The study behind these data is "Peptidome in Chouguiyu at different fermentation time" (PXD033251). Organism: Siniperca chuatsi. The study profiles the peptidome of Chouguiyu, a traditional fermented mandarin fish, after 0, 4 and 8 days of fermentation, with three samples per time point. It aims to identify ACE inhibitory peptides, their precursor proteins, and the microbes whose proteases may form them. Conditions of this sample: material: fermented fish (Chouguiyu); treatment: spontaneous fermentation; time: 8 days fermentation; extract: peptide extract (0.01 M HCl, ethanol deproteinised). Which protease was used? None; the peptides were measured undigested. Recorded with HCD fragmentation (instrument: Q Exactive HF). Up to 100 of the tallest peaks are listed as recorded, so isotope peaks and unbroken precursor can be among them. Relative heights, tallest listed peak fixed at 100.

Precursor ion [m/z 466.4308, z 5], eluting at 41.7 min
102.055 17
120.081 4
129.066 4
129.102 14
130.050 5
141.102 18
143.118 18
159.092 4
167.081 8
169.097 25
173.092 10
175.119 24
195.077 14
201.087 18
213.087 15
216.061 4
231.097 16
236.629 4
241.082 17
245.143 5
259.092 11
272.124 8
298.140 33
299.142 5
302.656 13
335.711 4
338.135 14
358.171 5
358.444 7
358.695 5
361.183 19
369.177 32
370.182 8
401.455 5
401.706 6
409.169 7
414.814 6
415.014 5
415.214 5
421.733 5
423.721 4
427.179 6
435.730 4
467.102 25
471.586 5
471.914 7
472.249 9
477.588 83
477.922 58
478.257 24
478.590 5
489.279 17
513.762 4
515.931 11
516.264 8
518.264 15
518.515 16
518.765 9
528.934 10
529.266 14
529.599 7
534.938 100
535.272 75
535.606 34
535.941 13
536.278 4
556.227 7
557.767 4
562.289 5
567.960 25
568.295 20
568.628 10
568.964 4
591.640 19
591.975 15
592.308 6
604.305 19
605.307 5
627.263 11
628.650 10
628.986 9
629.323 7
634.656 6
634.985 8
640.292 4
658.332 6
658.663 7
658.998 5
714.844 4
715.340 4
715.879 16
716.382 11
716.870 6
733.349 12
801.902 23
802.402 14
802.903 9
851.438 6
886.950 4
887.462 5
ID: EEPAEAVGDWRKNIEDKADR
Confidence in the match: 0.99
Chemical formula: C98H154N30O36 | Explained intensity: 78% | From protein: Troponin I (B9VJM2) | Stretches of unproven order: W10-N13, A18-D19
Peak identities:
102.055	a1
141.102	internal-PA-28
159.092	imm W
169.097	internal-PA
173.092	internal-AE-28
175.119	y1
201.087	internal-AE
231.097	a2
236.629	y4-17^2
241.082	b2-18
245.143	y4^2
259.092	b2
272.124	internal-AEA
298.140	internal-EPA
299.142	internal-EPA isotope
302.656	y5^2
338.135	b3-18
358.171	y6-18^2
361.183	y3
369.177	internal-PAEA
370.182	internal-PAEA isotope
409.169	b4-18
414.814	y18^5
415.014	y18^5 isotope
415.214	y18^5 2nd isotope
423.721	y7^2
427.179	b4
472.249	y4-17
477.588	y11^3
477.922	y11^3 isotope
478.257	y11^3 2nd isotope
478.590	y11^3 3rd isotope
489.279	y4
515.931	y12^3
516.264	y12^3 isotope
534.938	y13^3
535.272	y13^3 isotope
535.606	y13^3 2nd isotope
535.941	y13^3 3rd isotope
556.227	b5
567.960	y14^3
568.295	y14^3 isotope
568.628	y14^3 2nd isotope
568.964	y14^3 3rd isotope
591.640	y15^3
591.975	y15^3 isotope
592.308	y15^3 2nd isotope
604.305	y5
605.307	y5 isotope
627.263	b6
634.656	y16^3
634.985	y16^3 isotope
658.332	y17^3
658.663	y17^3 isotope
658.998	y17^3 2nd isotope
715.879	y11^2
716.382	y11^2 isotope
733.349	y6
801.902	y13^2
802.402	y13^2 isotope
802.903	y13^2 2nd isotope
851.438	y14^2
886.950	y15^2